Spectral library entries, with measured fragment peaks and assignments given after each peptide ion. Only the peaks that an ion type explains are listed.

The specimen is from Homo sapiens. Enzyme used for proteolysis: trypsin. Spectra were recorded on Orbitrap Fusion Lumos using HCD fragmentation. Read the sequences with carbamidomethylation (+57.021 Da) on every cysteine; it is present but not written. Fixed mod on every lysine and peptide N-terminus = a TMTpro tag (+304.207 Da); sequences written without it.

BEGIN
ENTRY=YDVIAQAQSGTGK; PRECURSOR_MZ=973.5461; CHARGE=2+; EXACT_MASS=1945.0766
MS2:
305.215 ... 28 [cleaved tag]
440.283 ... 13 [a(1)]
451.320 ... 32 [y(1)]
468.278 ... 46 [b(1)]
508.341 ... 34 [y(2)]
583.305 ... 100 [b(2)]
609.389 ... 24 [y(3)]
666.410 ... 37 [y(4)]
682.374 ... 64 [b(3)]
753.444 ... 42 [y(5)]
795.457 ... 86 [b(4)]
866.493 ... 53 [b(5)]
881.501 ... 31 [y(6)]
952.539 ... 55 [y(7)]
964.543 ... 11 [parent-18^2+]
965.029 ... 11 [parent-17^2+]
966.558 ... 15 [a(6)]
994.551 ... 62 [b(6)]
1063.571 ... 16 [y(8)-17]
1065.586 ... 26 [b(7)]
1080.594 ... 28 [y(8)]
1151.634 ... 65 [y(9)]
1193.647 ... 37 [b(8)]
1264.715 ... 35 [y(10)]
1363.784 ... 17 [y(11)]
1478.812 ... 24 [y(12)]
END
Probability: 0.99